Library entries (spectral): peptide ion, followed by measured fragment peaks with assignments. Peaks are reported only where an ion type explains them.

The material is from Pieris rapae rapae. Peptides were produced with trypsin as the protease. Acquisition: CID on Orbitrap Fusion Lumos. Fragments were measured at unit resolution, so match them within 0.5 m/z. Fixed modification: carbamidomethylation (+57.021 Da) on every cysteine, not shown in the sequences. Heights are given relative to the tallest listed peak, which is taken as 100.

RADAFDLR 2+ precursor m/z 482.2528
175.1 4 <y1>
271.1 4 <y2-NH3>
288.2 100 <y2>
343.0 4 <b3>
403.0 2 <y3>
621.2 3 <y5>
676.2 96 <b6>
677.2 29 <b6 M+1>
Confidence: highly likely, 95%

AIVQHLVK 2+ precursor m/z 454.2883
147.0 7 <y1>
157.0 28 <a2>
185.0 22 <b2>
246.0 11 <y2>
284.1 7 <b3>
359.1 10 <y3>
362.3 52 <y6^2>
418.8 43 <y7^2>
445.2 45 <p-H2O^2>
478.2 5 <y4-H2O>
496.2 17 <y4>
624.3 25 <y5>
625.4 6 <y5 M+1>
662.4 12 <b6>
723.3 100 <y6>
724.3 20 <y6 M+1>
761.4 22 <b7>
762.5 13 <b7 M+1>
Confidence: almost certain, 99%

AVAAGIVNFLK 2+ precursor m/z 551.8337
171.0 20 <b2>
242.1 37 <b3 or y2-H2O>
313.1 37 <b4>
407.1 25 <y3>
431.2 42 <y8^2>
466.7 55 <y9^2>
483.1 57 <b6>
521.3 86 <y4>
522.2 21 <y4 M+1>
582.2 57 <b7>
620.4 61 <y5>
790.4 100 <y7>
791.3 54 <y7 M+1>
861.3 25 <y8>
932.5 64 <y9>
933.6 24 <y9 M+1>
956.5 27 <b10>
Confidence: almost certain, 99%

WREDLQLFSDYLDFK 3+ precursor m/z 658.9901
294.1 29 <y2 or b4^2>
409.4 34 <y3>
471.6 60 <b7^2>
517.7 75 <y8^2>
727.3 32 <b11^2>
800.5 38 <y6>
828.3 31 <b6>
887.5 100 <y7>
888.4 62 <y7 M+1>
1034.4 89 <y8>
1035.4 33 <y8 M+1>
Confidence: almost certain, 99%